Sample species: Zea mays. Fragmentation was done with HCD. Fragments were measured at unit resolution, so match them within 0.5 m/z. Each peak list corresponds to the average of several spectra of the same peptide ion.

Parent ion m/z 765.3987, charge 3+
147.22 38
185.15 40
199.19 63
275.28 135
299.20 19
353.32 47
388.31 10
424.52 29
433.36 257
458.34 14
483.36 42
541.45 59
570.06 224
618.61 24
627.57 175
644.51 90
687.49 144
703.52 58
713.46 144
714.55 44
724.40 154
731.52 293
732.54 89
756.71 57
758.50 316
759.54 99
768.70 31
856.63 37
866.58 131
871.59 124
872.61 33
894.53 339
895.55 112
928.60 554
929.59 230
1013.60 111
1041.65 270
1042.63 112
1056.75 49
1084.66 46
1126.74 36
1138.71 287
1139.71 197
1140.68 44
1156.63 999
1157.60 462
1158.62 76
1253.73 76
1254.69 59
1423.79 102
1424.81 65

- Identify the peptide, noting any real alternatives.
    RLYPGGSYFDPLGLAADPEKK 0.99

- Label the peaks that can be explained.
  y1 = 147.22 | y2 = 275.28 | b3 = 433.36 | y4-H2O = 483.36 | y12^2 or b11^2 = 627.57 | b6 = 644.51 | y6 = 687.49 | b7-H2O or y20^3 = 713.46 | b7 = 731.52 | b7 M+1 = 732.54 | y7 = 758.50 | y7 M+1 = 759.54 | a8 = 866.58 | y8 = 871.59 | y8 M+1 = 872.61 | b8 = 894.53 | b8 M+1 = 895.55 | y9 = 928.60 | y9 M+1 = 929.59 | b9 or y10 = 1041.65 | y11 = 1138.71 | y11 M+1 = 1139.71 | b10 = 1156.63 | b10 M+1 = 1157.60 | b13 = 1423.79 | b13 M+1 = 1424.81

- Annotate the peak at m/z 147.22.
  For m/z 147.22, the assignment is y1: the last residue (K), charge 1+.

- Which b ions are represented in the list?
  b3, b6, b7, b8, b10 and b13.

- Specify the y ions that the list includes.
  y1, y2, y6, y7, y8, y9 and y11.